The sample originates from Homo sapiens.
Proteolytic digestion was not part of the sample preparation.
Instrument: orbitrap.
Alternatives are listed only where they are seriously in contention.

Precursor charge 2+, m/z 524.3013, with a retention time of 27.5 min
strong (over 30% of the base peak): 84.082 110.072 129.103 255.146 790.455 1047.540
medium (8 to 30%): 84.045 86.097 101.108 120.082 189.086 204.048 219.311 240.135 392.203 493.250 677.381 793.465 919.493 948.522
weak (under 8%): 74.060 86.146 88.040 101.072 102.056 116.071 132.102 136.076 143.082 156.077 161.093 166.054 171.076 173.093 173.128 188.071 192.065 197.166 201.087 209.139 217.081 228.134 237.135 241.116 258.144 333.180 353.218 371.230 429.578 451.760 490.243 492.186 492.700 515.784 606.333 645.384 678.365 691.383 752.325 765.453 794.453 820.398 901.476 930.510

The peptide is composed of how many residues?
Residue count: 9.

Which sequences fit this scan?
1. KEIAITHHV: firm, 99%

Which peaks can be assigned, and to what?
74.060 -> immonium T; 84.045 -> immonium E-H2O; 84.082 -> immonium K-NH3; 86.097 -> immonium L/I; 101.108 -> a1+; 102.056 -> immonium E; 110.072 -> immonium H; 237.135 -> y2-H2O+; 240.135 -> b2-H2O+; 241.116 -> b2-NH3+; 255.146 -> y2+; 258.144 -> b2+; 353.218 -> b3-H2O+; 371.230 -> b3+; 392.203 -> y3+; 493.250 -> y4+; 515.784 -> p-NH3++; 606.333 -> y5+; 677.381 -> y6+; 790.455 -> y7+; 793.465 -> b7+; 901.476 -> y8-H2O+; 919.493 -> y8+; 930.510 -> b8+

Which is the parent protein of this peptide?
Ribosomal protein S6 kinase alpha-3 (RPS6KA3, P51812), residues 48 to 56.

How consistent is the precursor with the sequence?
Calculation gives m/z 524.3009, hence an error of +0.7 ppm.

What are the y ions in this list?
y2, y3, y4, y5, y6, y7 and y8.

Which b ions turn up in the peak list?
b2, b3, b7 and b8.